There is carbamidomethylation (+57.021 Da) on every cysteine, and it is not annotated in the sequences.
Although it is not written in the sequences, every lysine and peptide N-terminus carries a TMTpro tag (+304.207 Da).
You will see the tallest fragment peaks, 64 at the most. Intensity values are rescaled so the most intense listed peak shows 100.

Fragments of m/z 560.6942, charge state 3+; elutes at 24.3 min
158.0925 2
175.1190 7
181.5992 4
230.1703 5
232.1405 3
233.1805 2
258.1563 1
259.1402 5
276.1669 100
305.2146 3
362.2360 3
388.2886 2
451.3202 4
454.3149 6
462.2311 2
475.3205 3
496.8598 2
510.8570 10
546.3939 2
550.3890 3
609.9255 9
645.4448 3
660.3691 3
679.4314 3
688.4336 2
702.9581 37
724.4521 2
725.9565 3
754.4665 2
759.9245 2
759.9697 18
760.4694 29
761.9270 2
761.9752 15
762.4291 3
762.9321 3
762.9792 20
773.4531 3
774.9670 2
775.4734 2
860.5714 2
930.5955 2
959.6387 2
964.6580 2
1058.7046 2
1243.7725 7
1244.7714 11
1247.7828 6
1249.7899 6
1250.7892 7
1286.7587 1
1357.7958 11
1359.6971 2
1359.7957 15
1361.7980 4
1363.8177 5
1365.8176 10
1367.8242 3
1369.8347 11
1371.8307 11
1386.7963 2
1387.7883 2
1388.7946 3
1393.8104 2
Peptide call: GIKLVVADTR - 0.99
Calculated monoisotopic mass: 1679.0591 Da | Explained intensity: 43% | Cleavages seen: 8 of 9 | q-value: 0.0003
Fragment matches:
158.0925,y1-NH3
175.1190,y1
258.1563,y2-H2O
259.1402,y2-NH3
276.1669,y2
305.2146,intact tag
362.2360,b1
454.3149,b3^2
462.2311,y4
475.3205,b2
510.8570,b4^2
546.3939,internal IK
609.9255,b6^2
645.4448,b7^2
660.3691,y6
702.9581,b8^2
773.4531,y7

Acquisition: The sample under study is from Mus musculus. The sample: multiplex: pooled TMTpro-16plex channels of mixed experimental conditions. Digested with trypsin. Recorded with HCD fragmentation (instrument: Orbitrap Eclipse).